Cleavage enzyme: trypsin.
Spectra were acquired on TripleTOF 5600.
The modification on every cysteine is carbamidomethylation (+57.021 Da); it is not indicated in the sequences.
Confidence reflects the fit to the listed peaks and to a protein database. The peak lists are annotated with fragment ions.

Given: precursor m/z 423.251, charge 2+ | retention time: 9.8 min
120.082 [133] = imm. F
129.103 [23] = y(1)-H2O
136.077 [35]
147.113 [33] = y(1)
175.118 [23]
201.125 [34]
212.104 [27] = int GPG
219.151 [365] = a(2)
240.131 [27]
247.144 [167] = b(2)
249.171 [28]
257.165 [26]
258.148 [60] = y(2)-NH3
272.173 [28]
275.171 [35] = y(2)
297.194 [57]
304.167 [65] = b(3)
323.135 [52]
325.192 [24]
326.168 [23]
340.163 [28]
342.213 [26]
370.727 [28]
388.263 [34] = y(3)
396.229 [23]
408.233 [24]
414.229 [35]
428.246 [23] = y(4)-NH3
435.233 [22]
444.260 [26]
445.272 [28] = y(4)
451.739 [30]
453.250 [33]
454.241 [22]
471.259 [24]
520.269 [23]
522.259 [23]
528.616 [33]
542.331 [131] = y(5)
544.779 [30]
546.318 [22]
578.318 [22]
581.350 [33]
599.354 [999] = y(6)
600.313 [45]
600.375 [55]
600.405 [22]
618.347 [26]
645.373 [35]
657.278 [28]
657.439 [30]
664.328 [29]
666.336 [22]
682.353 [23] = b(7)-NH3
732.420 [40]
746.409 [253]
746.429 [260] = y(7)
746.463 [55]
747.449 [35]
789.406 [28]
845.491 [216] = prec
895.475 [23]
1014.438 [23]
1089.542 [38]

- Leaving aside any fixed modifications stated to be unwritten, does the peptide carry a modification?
  No.

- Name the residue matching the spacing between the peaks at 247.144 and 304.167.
  A gap of 57.023 fits glycine (G), residue mass 57.021.

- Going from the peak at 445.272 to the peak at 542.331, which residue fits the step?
  The spacing comes out at 97.059. That corresponds to proline (P), residue mass 97.053.

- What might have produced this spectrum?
  VFGPGLQK [99%]

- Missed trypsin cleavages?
  None were missed.

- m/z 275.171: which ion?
  m/z 275.171 is identified as y(2), representing the last 2 residues (QK), charge 1+.

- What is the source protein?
  Calponin-homology (CH) domain-containing protein (A0AAF5I3R1), residues 2208 to 2215; it is shared, with other genes numbering 1.

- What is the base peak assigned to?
  m/z 599.354: y(6), the last 6 residues (GPGLQK), charge 1+.